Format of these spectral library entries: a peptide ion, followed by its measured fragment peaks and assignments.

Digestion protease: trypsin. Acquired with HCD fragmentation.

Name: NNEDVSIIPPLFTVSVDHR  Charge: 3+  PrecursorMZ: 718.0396
155.081 (rel. 4)
159.091 (rel. 3)
166.086 (rel. 8)
167.045 (rel. 4)
171.112 (rel. 3)
173.128 (rel. 11) "int SI-28"
175.119 (rel. 17) "y1"
177.102 (rel. 4)
182.080 (rel. 3)
183.149 (rel. 9) "int IP-28"
184.071 (rel. 8)
185.165 (rel. 7)
187.107 (rel. 5) "int VS"
195.040 (rel. 7)
199.180 (rel. 6)
201.123 (rel. 12) "int SI"
211.143 (rel. 10) "int IP"
212.066 (rel. 16) "b2-17"
213.160 (rel. 3)
216.096 (rel. 3) "int NE-28"
226.082 (rel. 5) "int NE-18"
226.118 (rel. 3)
227.065 (rel. 3)
229.093 (rel. 16) "b2"
242.185 (rel. 3)
244.092 (rel. 6) "int NE"
267.133 (rel. 7)
280.131 (rel. 3)
282.180 (rel. 6)
284.124 (rel. 8) "int DVS-18"
290.185 (rel. 5)
294.166 (rel. 9) "y2-18"
302.134 (rel. 3) "int DVS"
308.197 (rel. 8) "int IPP"
312.177 (rel. 100) "y2"
324.081 (rel. 6)
341.108 (rel. 11) "b3-17"
358.134 (rel. 9) "b3"
359.122 (rel. 4) "int NED"
359.171 (rel. 6)
395.156 (rel. 3)
397.208 (rel. 7)
421.098 (rel. 3)
427.271 (rel. 3)
439.108 (rel. 8)
455.265 (rel. 6) "int PPLF"
456.135 (rel. 9) "b4-17"
473.161 (rel. 7) "b4"
526.266 (rel. 4)
538.302 (rel. 5)
556.311 (rel. 3) "int PPLFT"
585.819 (rel. 4) "y10^2+"
613.305 (rel. 12) "y5"
625.338 (rel. 4) "y11-18^2+"
634.342 (rel. 33) "y11^2+"
712.374 (rel. 7) "y6"
813.421 (rel. 10) "y7"
956.509 (rel. 27)
960.487 (rel. 12) "y8"
1073.575 (rel. 4) "y9"
1093.568 (rel. 3)
1170.623 (rel. 13) "y10"
1249.661 (rel. 3) "y11-18"
1267.679 (rel. 26) "y11"
Assignment confidence: 99%